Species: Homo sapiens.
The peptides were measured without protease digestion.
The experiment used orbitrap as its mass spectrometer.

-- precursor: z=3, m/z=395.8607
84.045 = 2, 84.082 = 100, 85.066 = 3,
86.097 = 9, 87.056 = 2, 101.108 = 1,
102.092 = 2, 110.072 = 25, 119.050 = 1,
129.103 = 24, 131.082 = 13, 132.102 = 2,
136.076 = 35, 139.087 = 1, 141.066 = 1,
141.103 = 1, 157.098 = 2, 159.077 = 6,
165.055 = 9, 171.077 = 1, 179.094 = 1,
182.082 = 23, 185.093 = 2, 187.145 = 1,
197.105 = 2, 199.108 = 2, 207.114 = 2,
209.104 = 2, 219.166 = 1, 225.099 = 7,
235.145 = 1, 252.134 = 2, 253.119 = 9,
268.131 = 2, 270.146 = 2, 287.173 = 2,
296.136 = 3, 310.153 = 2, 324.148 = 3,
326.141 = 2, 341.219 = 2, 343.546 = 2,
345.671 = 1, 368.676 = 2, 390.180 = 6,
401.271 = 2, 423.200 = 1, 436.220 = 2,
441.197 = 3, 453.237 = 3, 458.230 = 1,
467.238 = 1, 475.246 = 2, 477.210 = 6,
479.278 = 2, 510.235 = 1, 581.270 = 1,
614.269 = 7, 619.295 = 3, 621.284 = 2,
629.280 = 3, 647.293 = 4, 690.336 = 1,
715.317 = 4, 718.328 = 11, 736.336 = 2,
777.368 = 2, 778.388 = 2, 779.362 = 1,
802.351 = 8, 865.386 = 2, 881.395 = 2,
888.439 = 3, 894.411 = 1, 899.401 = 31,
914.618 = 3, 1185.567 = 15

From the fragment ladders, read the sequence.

The precursor at m/z 395.8607 with charge 3+ has a neutral mass of 1184.560 Da.

The y series is read from the C-terminus and starts from water plus a proton (19.018):
y1 182.082: +163.064 = Y
y2 253.119: +71.037 = A
y3 390.180: +137.061 = H
y4 477.210: +87.030 = S
y5 614.269: +137.059 = H
y6 715.317: +101.048 = T
y7 802.351: +87.034 = S
y8 899.401: +97.050 = P
Whole peptide (MH+) minus the last y ion: 286.17 = a stretch that the mass alone does not identify

Putting the steps together: [286.17 Da]PSTHSHAY. This is not a full sequence.

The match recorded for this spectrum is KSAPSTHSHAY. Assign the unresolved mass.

KSA accounts for the 286.17 gap (calc. 286.164).
Its calculated mass is 1184.557 Da, and the precursor gives 1184.560.

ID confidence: confident, 99%
Assigned peaks:
| m/z | ion |
|---|---|
| 182.082 | y1 |
| 253.119 | y2 |
| 390.180 | y3 |
| 477.210 | y4 |
| 614.269 | y5 |
| 715.317 | y6 |
| 802.351 | y7 |
| 899.401 | y8 |
| 287.173 | b3 |
| 881.395 | y8-H2O |
| 441.197 | y8-H2O++ |
| 199.108 | b2-NH3 |
| 270.146 | b3-NH3 |
| 778.388 | b8-H2O |
| 779.362 | b8-NH3 |
| 458.230 | b9-H2O++ |
| 101.108 | a1 |
| 1185.567 | p |
| 296.136 | SHA internal |
| 423.200 | PSTH internal |
| 510.235 | PSTHS internal |
| 647.293 | PSTHSH internal |
| 84.082 | imm(K-NH3) |
| 110.072 | imm(H) |
| 136.076 | imm(Y) |